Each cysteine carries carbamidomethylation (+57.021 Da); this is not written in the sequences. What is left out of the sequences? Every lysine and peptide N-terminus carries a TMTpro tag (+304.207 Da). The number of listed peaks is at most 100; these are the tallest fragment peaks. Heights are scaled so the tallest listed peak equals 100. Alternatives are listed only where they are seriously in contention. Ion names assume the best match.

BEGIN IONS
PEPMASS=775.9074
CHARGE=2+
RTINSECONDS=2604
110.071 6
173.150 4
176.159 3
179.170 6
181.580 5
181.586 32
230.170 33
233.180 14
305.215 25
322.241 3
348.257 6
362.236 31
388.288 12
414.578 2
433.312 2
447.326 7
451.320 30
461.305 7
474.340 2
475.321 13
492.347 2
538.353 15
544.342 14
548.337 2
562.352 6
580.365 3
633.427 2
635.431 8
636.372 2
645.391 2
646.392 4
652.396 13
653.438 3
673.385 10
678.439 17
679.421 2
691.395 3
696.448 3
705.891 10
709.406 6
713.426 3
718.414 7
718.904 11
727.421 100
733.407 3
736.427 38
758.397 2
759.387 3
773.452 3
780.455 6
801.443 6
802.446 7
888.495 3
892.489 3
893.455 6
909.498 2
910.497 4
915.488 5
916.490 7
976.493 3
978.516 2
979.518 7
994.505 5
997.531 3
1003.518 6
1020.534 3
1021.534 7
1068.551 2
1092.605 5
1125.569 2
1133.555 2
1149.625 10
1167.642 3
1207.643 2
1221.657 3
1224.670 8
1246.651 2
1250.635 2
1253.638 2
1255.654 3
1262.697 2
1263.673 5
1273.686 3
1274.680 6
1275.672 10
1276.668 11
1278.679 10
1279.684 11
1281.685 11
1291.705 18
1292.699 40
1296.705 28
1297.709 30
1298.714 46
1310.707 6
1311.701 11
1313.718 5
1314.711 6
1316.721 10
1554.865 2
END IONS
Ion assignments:
  451.320 y1
  538.353 y2
  652.396 y3
  780.455 y4
  909.498 y5
  362.236 b1
  475.321 b2
  433.312 y1-H2O
  978.516 y6-H3PO4
  544.342 b3-H3PO4
  673.385 b4-H3PO4
  801.443 b5-H3PO4
  915.488 b6-H3PO4
  447.326 a2
  305.215 tag ion
Assignment: GLS[+79.9663]EQNSK
P(correct): 0.99
Lower-ranked matches: none found
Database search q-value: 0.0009
Source protein: Uncharacterized protein (PF3D7_0903600.1, A0A143ZVB6)
Protein positions: 172-179
Protein's organism: Plasmodium falciparum
Residues the ladder does not order: none

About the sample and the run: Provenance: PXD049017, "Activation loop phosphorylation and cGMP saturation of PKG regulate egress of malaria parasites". The analysed material came from Plasmodium falciparum 3D7. Saponin-lysed schizonts, urea extraction, LysC/trypsin digestion, TMTpro 18-plex labelling, SMOAC (TiO2 and Fe-NTA) phosphopeptide enrichment, high-pH reversed-phase fractionation; nanoLC on 50 cm EASY-Spray column, Orbitrap DDA with HCD MS2 and SPS MS3. Conditions of this sample: strain: 3D7; material: schizonts; treatment: compound 2 for 2 h then washout for 15 min; extract: phosphopeptides (SMOAC TiO2 and Fe-NTA), high pH reversed-phase fraction; tmt mix: PKG-GFP control, pkg T695A and pkg T695E lines (rapamycin treated), 3 biological x 2 technical replicates; fraction: 4. The protease here was trypsin. The instrument in this experiment was Orbitrap Eclipse; ions were fragmented by HCD.